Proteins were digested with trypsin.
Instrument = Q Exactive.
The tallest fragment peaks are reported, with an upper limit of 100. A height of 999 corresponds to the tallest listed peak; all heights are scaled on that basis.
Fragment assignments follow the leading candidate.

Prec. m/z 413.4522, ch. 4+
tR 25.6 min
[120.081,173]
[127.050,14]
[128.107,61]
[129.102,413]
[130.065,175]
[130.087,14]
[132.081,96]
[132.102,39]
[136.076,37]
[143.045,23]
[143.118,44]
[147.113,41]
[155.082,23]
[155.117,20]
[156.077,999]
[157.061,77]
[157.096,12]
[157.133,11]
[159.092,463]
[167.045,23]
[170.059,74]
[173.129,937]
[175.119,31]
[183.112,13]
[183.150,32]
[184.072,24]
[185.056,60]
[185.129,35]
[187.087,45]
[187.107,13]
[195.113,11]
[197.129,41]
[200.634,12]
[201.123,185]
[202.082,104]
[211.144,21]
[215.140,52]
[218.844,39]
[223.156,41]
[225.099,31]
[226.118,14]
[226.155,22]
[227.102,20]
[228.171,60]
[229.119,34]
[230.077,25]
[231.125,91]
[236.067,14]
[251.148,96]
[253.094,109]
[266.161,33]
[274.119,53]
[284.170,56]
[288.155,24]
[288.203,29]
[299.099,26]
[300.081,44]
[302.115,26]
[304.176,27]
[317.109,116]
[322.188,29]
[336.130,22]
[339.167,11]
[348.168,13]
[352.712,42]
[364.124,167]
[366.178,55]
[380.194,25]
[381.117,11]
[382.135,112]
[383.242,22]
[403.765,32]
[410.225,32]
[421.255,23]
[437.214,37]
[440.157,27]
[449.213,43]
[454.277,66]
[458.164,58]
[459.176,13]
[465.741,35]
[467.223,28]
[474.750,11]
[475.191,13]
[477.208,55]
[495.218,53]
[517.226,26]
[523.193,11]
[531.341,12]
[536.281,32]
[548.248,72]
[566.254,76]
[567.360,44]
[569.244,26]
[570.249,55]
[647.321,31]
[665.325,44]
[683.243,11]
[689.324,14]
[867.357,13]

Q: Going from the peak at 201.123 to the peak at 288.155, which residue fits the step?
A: Here the gap is 87.032, a match for serine (S) with its residue mass of 87.032.

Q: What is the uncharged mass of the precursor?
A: Taking the proton mass 1.00728 off the m/z and then multiplying by 4 gives 1649.780 Da.

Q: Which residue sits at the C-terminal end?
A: That is histidine (H).

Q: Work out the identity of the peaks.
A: y1 156.077 | y2 284.170 | y3 383.242 | y4 454.277 | y5 567.360 | y6 2+ 352.712 | y7 2+ 410.225 | y8 2+ 474.750 | b2 201.123 | b3 288.155 | b5 517.226 | y2-H2O 266.161 | y8-H2O 2+ 465.741 | b2-H2O 183.112 | a2 173.129 | int(LA-CO) 157.133 | int(SN-H2O) 184.072 | int(LA) 185.129 | int(SN) 202.082 | int(HL-CO) 223.156 | int(DH-CO) 225.099 | int(VK) 228.171 | int(ND) 230.077 | int(HL) 251.148 | int(DH) 253.094 | int(DW-CO) 274.119 | int(SND-H2O) 299.099 | int(DW) 302.115 | int(SND) 317.109 | int(HLA) 322.188 | int(EDH-H2O) 364.124 | int(DHL) 366.178 | int(EDH) 382.135 | int(HLAV) 421.255 | int(DHLA) 437.214 | int(EDHL) 495.218 | Imm-W 159.092

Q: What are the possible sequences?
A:
  SLSNDWEDHLAVKH, probability 0.99